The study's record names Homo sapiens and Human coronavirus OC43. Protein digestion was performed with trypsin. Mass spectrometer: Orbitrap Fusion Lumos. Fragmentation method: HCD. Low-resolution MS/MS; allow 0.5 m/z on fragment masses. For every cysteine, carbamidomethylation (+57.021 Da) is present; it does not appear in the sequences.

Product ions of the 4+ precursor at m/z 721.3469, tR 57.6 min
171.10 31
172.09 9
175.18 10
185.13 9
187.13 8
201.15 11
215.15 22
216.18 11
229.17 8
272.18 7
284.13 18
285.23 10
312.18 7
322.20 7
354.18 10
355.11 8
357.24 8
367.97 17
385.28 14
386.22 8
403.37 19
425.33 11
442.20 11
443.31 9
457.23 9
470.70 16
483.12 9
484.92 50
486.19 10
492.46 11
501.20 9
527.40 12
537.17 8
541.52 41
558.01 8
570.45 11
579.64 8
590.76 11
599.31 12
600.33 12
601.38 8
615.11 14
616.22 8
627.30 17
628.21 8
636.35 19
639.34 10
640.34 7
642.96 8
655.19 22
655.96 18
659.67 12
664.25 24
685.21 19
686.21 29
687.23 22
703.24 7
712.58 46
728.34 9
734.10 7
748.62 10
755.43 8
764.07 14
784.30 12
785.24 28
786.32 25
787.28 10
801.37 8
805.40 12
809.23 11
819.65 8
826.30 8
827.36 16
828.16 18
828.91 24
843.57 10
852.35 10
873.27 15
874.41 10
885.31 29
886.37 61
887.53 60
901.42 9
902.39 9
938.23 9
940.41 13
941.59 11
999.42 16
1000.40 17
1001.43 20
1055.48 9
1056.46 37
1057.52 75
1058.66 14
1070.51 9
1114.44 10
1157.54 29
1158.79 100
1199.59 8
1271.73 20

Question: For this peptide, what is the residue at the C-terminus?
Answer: Arginine, i.e. R.

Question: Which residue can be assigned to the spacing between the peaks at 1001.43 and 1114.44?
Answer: They sit 113.01 apart, and that matches leucine or isoleucine (L/I) (residue mass 113.08).

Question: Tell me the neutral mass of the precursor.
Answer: The neutral mass is 2881.358 Da, from (m/z − 1.00728) × 4.

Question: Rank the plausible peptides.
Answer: DLAHCHAYLVEMSQLLQSM[+15.9949]DVLHR
Confidence: almost certain, 99%
Could also be: none in contention

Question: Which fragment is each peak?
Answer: {"175.18": "y1", "201.15": "a2", "229.17": "b2", "272.18": "a3", "312.18": "y2", "403.37": "b7 2+", "425.33": "y3", "484.92": "b8 2+", "541.52": "b9 2+", "558.01": "y9 2+", "639.34": "y5", "734.10": "b6", "755.43": "b13-H2O 2+", "805.40": "b7", "873.27": "y7", "874.41": "y7 isotope", "901.42": "y15 2+", "1001.43": "y8", "1114.44": "y9"}

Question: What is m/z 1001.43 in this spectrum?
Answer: You are looking at y8 at m/z 1001.43, which corresponds to the last 8 residues (QSMDVLHR), charge 1+.

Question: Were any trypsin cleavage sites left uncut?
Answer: None were missed.

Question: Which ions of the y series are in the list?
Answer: y1, y2, y3, y5, y7, y8, y9 and y15.